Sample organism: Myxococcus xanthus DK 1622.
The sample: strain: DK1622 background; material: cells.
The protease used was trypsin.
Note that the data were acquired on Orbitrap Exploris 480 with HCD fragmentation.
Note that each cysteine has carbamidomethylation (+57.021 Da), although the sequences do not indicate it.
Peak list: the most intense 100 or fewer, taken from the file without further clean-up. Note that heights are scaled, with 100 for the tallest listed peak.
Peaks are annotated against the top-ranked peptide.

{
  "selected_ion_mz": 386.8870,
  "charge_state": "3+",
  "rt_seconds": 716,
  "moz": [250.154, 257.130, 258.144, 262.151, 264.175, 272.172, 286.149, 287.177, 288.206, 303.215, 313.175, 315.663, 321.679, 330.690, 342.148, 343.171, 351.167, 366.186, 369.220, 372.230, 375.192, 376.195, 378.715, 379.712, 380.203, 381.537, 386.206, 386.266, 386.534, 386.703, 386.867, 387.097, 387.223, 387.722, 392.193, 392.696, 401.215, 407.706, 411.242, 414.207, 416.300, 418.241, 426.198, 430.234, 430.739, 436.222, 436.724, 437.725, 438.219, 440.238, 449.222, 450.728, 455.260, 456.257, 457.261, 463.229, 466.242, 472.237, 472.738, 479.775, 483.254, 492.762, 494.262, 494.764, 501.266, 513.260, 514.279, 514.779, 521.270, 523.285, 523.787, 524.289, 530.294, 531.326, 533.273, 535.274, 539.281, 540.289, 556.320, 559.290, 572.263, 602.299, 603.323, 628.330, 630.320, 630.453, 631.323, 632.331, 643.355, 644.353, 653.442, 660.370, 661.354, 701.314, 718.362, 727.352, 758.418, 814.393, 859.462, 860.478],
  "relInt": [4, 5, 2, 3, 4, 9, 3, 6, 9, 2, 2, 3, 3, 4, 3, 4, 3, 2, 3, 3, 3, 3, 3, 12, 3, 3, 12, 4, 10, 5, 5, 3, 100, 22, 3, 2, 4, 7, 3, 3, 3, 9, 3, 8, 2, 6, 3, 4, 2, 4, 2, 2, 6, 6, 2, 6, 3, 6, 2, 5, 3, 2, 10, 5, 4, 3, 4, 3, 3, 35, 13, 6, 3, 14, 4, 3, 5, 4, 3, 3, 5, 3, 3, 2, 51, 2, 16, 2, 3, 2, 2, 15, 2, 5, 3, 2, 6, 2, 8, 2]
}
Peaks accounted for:
y4 418.241
y5 +D 533.273
y6 +P 630.320
y6^2 315.663
y7 +K 758.418
y7^2 379.712
y8 +T 859.462
y8^2 430.234
y9^2 +V 479.775
y10^2 +S 523.285
y4-NH3 401.215
y10-H2O^2 514.279
y8^2 isotope 430.739
y10-H2O^2 isotope 514.779
y10^2 isotope 523.787
y10^2 2nd isotope 524.289
y6 isotope 631.323
y6 2nd isotope 632.331
Matches:
#1 ISVTKPDGSVR, confident, 99%
Theoretical neutral mass: 1157.6404 Da
Precursor mass error: -1.1 ppm
Share of listed intensity explained: 30%
Bonds covered: 7 of 10
Organism: Myxococcus xanthus
Precursor neutral mass: 1157.639 Da